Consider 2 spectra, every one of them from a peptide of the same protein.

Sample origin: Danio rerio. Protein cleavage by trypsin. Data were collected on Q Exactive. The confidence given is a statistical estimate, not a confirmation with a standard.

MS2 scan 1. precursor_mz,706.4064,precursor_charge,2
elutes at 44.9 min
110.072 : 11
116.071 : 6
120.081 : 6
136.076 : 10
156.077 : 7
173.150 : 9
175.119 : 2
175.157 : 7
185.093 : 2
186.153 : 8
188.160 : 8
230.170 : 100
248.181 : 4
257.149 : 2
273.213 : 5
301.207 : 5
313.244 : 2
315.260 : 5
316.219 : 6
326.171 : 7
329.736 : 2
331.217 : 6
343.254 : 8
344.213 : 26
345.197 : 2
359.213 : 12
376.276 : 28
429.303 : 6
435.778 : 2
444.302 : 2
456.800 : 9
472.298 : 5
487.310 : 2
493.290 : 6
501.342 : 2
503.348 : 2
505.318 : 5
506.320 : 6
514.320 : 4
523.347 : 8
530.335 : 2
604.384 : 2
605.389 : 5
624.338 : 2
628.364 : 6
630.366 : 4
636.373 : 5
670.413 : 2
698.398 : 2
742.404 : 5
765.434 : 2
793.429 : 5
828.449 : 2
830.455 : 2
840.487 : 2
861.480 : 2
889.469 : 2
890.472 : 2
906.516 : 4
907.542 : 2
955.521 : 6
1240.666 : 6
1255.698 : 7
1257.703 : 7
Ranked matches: {"[TMT6plex]-NIGNNFFK[TMT6plex]": "99%"}
Fragment annotation:
120.081: F immonium
230.170: tag ion
316.219: a1
344.213: b1
376.276: y1
429.303: a2
506.320: y2-NH3
514.320: b3
523.347: y2
628.364: b4
670.413: y3
742.404: b5
861.480: a6
889.469: b6
890.472: b6 iso1
955.521: y6

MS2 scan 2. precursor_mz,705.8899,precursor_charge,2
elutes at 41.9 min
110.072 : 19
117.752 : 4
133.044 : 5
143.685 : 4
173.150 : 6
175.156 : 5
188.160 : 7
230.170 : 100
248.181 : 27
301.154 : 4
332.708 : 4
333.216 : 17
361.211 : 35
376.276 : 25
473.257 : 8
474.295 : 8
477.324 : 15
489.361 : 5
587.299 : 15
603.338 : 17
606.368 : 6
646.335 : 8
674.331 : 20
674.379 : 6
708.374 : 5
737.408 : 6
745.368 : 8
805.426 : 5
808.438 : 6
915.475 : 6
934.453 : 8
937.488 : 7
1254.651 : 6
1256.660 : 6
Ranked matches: {"[TMT6plex]-MLEAMETK[TMT6plex]": "99%"}
Fragment annotation:
230.170: tag ion
333.216: a1
361.211: b1
376.276: y1
474.295: b2
477.324: y2
603.338: b3
606.368: y3
674.379: b4
737.408: y4
808.438: y5
934.453: b6
937.488: y6

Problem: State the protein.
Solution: Peptidyl-prolyl cis-trans isomerase D (ppid, Q6IQL7).

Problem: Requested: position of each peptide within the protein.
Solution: MLEAMETK (161-168), NIGNNFFK (228-235).

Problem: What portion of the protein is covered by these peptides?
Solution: The sequence coverage is 16 of 371 residues, equal to 4%.